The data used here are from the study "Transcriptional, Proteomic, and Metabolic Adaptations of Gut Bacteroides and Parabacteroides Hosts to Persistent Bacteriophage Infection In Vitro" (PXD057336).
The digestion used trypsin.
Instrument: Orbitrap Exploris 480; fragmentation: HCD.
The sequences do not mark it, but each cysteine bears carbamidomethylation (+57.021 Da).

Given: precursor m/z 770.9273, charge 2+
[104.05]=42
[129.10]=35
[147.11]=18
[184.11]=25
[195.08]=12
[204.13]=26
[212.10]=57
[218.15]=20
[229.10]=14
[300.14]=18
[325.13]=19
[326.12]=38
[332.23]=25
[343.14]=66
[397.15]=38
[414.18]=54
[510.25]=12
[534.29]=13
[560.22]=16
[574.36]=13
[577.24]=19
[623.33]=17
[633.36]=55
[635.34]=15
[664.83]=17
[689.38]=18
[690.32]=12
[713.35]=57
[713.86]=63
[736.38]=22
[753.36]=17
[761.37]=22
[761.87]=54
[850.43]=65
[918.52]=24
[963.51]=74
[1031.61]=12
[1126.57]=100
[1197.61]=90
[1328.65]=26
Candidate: FGAPHITKDGVTVAK
Match confidence: fairly high, 90%
Mods: none
Chemical formula: C70H113N19O20
Precursor error: -0.6 ppm
Backbone bonds with an ion: 7 of 14
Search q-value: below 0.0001
Neutral mass: 1539.840 Da
Stretches of unproven order: F1-A3, P4-H5, T7-K8, G10-V13
Explained peaks:
[104.05]=42 unknown
[129.10]=35 y1-H2O
[147.11]=18 y1
[184.11]=25 unknown
[195.08]=12 unknown
[204.13]=26 unknown
[212.10]=57 unknown
[218.15]=20 y2
[229.10]=14 unknown
[300.14]=18 unknown
[325.13]=19 unknown
[326.12]=38 unknown
[332.23]=25 unknown
[343.14]=66 unknown
[397.15]=38 unknown
[414.18]=54 unknown
[510.25]=12 b5
[534.29]=13 unknown
[560.22]=16 unknown
[574.36]=13 y6
[577.24]=19 unknown
[623.33]=17 b6
[633.36]=55 y12^2+
[635.34]=15 unknown
[664.83]=17 unknown
[689.38]=18 y7
[690.32]=12 unknown
[713.35]=57 unknown
[713.86]=63 unknown
[736.38]=22 unknown
[753.36]=17 unknown
[761.37]=22 unknown
[761.87]=54 unknown
[850.43]=65 unknown
[918.52]=24 y9
[963.51]=74 unknown
[1031.61]=12 y10
[1126.57]=100 unknown
[1197.61]=90 unknown
[1328.65]=26 unknown
Probable second peptide in the scan: NPMAYLNTTSDKGK (2+), giving 204.13 y2; 212.10 b2; 332.23 y3; 343.14 b3; 414.18 b4; 534.29 y5; 577.24 b5; 635.34 y6; 736.38 y7; 850.43 y8; 963.51 y9; 1126.57 y10; 1197.61 y11; 1328.65 y12